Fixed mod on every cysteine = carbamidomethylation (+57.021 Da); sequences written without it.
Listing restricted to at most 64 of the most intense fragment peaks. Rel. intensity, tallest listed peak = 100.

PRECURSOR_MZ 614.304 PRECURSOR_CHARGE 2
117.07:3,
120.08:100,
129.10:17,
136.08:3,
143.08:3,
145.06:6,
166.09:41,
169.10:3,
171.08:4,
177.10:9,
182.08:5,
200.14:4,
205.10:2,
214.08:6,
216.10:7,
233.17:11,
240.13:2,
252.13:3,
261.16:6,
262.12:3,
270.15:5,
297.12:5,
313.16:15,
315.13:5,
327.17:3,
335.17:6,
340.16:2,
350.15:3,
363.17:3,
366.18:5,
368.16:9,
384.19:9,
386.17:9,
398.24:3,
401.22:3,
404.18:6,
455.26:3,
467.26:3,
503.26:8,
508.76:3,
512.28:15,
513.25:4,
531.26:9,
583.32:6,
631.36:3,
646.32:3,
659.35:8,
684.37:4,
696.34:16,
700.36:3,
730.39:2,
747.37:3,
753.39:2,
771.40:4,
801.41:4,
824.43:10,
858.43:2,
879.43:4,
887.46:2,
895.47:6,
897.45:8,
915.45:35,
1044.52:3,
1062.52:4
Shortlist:
1) GSSTAKPATGGFF: firm
Formula: C55H82N14O18 | Monoisotopic mass: 1226.5932 Da | Backbone bonds with an ion: 9 of 12 | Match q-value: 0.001 | Protein's organism: Caenorhabditis elegans | Stretches of unproven order: G1-S2, S3-T4, P7-A8
Labelled peaks: [(166.09, "y1"), (313.16, "y2"), (696.34, "y7"), (824.43, "y8"), (895.47, "y9"), (145.06, "b2"), (404.18, "b5"), (700.36, "b8"), (801.41, "b9"), (858.43, "b10"), (915.45, "b11"), (1062.52, "b12"), (214.08, "b3-H2O"), (315.13, "b4-H2O"), (386.17, "b5-H2O"), (897.45, "b11-H2O"), (1044.52, "b12-H2O"), (117.07, "a2"), (887.46, "a11"), (169.10, "int PA"), (177.10, "int GF-CO"), (200.14, "int AK"), (205.10, "int GF"), (216.10, "int TGG"), (252.13, "int PAT-H2O"), (262.12, "int GGF"), (270.15, "int PAT"), (327.17, "int PATG"), (363.17, "int TGGF"), (384.19, "int PATGG"), (398.24, "int TAKP"), (531.26, "int PATGGF"), (120.08, "Imm-F")]

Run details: organism=Caenorhabditis elegans. Experimental condition: strain: syp-4::ha(ie29); gfp::cosa-1(meIs8); genotype: HA-tagged SYP-4, GFP-tagged COSA-1; material: meiotic nuclei from germline; time: young adult (48 hours after L1); medium: peptone-enriched nematode growth medium with E. coli OP50; treatment: bait: anti-HA antibody (SYP-4::HA); extract: anti-HA immunoprecipitation, in-gel digestion. Digestion enzyme: chymotrypsin.